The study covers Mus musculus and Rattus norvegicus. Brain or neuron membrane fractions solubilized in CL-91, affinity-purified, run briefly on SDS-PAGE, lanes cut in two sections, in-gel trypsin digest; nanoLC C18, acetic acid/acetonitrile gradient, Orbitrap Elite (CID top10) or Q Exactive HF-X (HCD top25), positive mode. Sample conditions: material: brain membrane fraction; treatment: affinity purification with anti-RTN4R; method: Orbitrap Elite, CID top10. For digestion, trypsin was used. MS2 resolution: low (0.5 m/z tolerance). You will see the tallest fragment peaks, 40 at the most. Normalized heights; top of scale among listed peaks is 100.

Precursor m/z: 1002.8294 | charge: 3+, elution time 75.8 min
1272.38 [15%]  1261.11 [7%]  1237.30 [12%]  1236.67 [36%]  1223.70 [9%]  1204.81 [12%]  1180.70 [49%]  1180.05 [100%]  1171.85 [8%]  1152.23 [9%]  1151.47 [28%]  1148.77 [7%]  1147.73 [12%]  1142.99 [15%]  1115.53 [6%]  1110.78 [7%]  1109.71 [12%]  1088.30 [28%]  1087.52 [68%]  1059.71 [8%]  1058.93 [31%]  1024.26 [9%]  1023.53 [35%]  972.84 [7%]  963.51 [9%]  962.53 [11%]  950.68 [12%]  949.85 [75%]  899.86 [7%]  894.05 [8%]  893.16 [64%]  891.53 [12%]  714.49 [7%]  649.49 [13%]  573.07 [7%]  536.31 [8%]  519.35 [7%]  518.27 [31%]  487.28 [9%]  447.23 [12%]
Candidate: (fo)-TYATALGQGAFLPTELSLPHPDTQIHAE
Match confidence: very low
Assigned peaks:
1272.38 [15%] [unassigned]  1261.11 [7%] [unassigned]  1237.30 [12%] [unassigned]  1236.67 [36%] [unassigned]  1223.70 [9%] [unassigned]  1204.81 [12%] [b12-H2O]  1180.70 [49%] [unassigned]  1180.05 [100%] [y22^2+]  1171.85 [8%] [unassigned]  1152.23 [9%] [unassigned]  1151.47 [28%] [y21^2+]  1148.77 [7%] [unassigned]  1147.73 [12%] [unassigned]  1142.99 [15%] [unassigned]  1115.53 [6%] [unassigned]  1110.78 [7%] [b11 isotope]  1109.71 [12%] [b11]  1088.30 [28%] [unassigned]  1087.52 [68%] [y20^2+]  1059.71 [8%] [unassigned]  1058.93 [31%] [y19^2+]  1024.26 [9%] [unassigned]  1023.53 [35%] [unassigned]  972.84 [7%] [unassigned]  963.51 [9%] [unassigned]  962.53 [11%] [b10]  950.68 [12%] [unassigned]  949.85 [75%] [y17^2+]  899.86 [7%] [unassigned]  894.05 [8%] [unassigned]  893.16 [64%] [y16^2+]  891.53 [12%] [b9]  714.49 [7%] [unassigned]  649.49 [13%] [b6]  573.07 [7%] [y10^2+]  536.31 [8%] [b5]  519.35 [7%] [b5-H2O isotope]  518.27 [31%] [b5-H2O]  487.28 [9%] [unassigned]  447.23 [12%] [b4-H2O]